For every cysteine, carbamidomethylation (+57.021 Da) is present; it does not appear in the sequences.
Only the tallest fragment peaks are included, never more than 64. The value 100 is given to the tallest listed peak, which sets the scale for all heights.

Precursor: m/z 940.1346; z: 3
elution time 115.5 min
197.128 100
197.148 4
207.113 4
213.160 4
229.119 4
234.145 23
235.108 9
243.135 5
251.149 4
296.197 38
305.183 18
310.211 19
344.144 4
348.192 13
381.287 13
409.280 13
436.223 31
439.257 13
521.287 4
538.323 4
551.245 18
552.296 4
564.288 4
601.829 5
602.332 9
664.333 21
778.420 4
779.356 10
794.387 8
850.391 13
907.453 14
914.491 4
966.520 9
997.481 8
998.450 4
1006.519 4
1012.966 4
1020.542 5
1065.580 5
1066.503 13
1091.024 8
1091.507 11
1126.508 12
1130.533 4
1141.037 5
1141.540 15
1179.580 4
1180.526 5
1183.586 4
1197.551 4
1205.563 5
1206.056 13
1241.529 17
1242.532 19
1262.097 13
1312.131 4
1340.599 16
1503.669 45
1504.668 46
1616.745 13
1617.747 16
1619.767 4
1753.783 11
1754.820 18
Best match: VPVIETGVGNVHIYVDEFADLDMASK
Probability: 0.99
Molecular formula: C126H196N30O41S | Theoretical neutral mass: 2817.3895 Da | Precursor mass error: -2.7 ppm | Intensity explained: 77% | Cleavages seen: 19 of 25 | Protein match: Gamma-glutamyl phosphate reductase (proA, Q8DVM9) | Protein positions: 217-242 | Observed mass: 2817.382 Da | Order not shown by the fragments: V1-P2, T6-N10, S25-K26
Peak labels:
- b2, 197.128
- int(VI), 213.160
- int(DL), 229.119
- y2, 234.145
- int(IE), 243.135
- int(HI), 251.149
- b3, 296.197
- y3, 305.183
- int(PVI), 310.211
- int(VDE), 344.144
- a4, 381.287
- b4, 409.280
- y4, 436.223
- int(PVIE), 439.257
- b5, 538.323
- y5, 551.245
- b12++, 601.829
- y6, 664.333
- y7, 779.356
- y8, 850.391
- b10, 966.520
- y9, 997.481
- b19++, 1020.542
- b11, 1065.580
- y10, 1126.508
- y21++, 1141.037
- b22-NH3++, 1183.586
- y22++, 1205.563
- y22++ iso1, 1206.056
- y11, 1241.529
- y11 iso1, 1242.532
- y23++, 1262.097
- y12, 1340.599
- y13, 1503.669
- y13 iso1, 1504.668
- y14, 1616.745
- y14 iso1, 1617.747
- y15, 1753.783

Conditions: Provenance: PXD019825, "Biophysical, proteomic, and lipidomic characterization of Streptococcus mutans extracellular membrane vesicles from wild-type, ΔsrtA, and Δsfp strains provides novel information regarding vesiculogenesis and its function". This one is from Streptococcus mutans serotype C. The sample: material: cytoplasmic membrane; medium: Terleckyj defined medium; genotype: srtA deletion. Digestion was done with trypsin. Instrument of acquisition: Q Exactive HF.